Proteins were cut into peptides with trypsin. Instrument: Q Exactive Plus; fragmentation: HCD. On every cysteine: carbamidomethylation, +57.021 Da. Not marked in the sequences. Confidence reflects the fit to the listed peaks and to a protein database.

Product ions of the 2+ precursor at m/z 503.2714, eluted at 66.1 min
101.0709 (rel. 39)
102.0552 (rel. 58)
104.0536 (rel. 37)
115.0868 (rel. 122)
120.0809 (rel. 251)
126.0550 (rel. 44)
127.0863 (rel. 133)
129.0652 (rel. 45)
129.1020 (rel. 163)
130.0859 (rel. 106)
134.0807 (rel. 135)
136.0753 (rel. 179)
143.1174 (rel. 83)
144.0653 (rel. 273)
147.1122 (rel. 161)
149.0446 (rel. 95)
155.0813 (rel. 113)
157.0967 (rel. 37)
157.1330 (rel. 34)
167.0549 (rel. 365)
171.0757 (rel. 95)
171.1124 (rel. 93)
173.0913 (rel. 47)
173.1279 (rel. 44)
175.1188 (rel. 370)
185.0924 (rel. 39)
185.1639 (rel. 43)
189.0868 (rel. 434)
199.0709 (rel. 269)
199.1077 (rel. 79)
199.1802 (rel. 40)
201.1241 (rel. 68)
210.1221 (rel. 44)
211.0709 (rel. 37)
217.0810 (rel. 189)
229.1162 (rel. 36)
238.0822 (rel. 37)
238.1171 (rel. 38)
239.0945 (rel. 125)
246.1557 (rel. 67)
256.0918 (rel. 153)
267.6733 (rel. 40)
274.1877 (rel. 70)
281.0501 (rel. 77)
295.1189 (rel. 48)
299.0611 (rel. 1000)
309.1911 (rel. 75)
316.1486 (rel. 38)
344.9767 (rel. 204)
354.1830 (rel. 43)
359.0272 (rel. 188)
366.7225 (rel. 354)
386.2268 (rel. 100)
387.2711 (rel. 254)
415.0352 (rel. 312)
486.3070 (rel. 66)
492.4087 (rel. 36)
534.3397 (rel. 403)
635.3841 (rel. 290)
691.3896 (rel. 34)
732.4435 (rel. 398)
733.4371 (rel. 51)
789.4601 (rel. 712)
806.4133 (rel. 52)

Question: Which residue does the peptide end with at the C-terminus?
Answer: R (arginine).

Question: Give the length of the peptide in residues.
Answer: 9 residues in total.

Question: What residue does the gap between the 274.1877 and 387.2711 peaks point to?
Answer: The gap is 113.0834, which matches leucine or isoleucine (L/I), residue mass 113.0841.

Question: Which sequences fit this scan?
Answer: DTGPTFLVR (99%)

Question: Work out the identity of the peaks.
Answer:
  120.0809 immonium F
  127.0863 int GP-CO
  155.0813 int GP
  171.1124 int PT-CO
  175.1188 y1
  189.0868 a2
  199.0709 b2-H2O
  199.1077 int PT
  217.0810 b2
  256.0918 b3-H2O
  267.6733 y4(2+)
  274.1877 y2
  309.1911 y5-H2O(2+)
  366.7225 y6(2+)
  386.2268 y7-H2O(2+)
  387.2711 y3
  534.3397 y4
  635.3841 y5
  732.4435 y6
  789.4601 y7

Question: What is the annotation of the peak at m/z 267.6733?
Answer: At m/z 267.6733: y4(2+), corresponding to the last 4 residues (FLVR), charge 2+.

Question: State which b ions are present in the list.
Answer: b2.

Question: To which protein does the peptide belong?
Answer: Agmatine deiminase (AXG93_4188s1040, A0A176WF05), residues 162 to 170; the same sequence is also encoded elsewhere (other genes: 1).

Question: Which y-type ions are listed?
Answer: y1, y2, y3, y4, y5, y6 and y7.